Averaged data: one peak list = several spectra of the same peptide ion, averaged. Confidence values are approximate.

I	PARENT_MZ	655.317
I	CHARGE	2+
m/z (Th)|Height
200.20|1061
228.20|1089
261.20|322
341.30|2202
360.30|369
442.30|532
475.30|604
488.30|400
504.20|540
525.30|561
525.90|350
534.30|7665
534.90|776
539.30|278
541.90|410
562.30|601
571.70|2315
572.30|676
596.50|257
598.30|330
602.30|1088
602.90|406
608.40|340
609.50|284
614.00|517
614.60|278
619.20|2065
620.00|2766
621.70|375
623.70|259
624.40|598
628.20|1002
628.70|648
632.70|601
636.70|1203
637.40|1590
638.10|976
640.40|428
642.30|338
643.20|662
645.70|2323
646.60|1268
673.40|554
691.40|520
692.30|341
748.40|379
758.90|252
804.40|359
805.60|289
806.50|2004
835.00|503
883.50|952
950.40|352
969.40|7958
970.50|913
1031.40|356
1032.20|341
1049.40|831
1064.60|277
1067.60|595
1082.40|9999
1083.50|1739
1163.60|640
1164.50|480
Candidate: NIIYDESDVNK
Match confidence: very high, 99%
Mods: none
Elemental formula: C56H88N14O22
Calculated monoisotopic mass: 1308.6198 Da
Protein match: Putative transcription initiation factor TFIID 111 kDa subunit (SPAC2G11.14, Q09813)
Location: 280-290
Species: Schizosaccharomyces pombe
Fragment annotation:
m/z 261.20: y2
m/z 360.30: y3
m/z 475.30: y4
m/z 562.30: y5
m/z 691.40: y6
m/z 806.50: y7
m/z 969.40: y8
m/z 1082.40: y9
m/z 541.90: y9 2+
m/z 598.30: y10 2+
m/z 228.20: b2
m/z 341.30: b3
m/z 504.20: b4
m/z 619.20: b5
m/z 748.40: b6
m/z 950.40: b8
m/z 1049.40: b9
m/z 1163.60: b10
m/z 673.40: y6-H2O
m/z 1064.60: y9-H2O
m/z 602.30: b5-NH3
m/z 1031.40: b9-H2O
m/z 200.20: a2
m/z 970.50: y8 13C
m/z 1083.50: y9 13C
m/z 1164.50: b10 13C

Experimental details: Source species: Schizosaccharomyces pombe. Fragmentation type: CID. Low-resolution MS/MS; allow 0.5 m/z on fragment masses.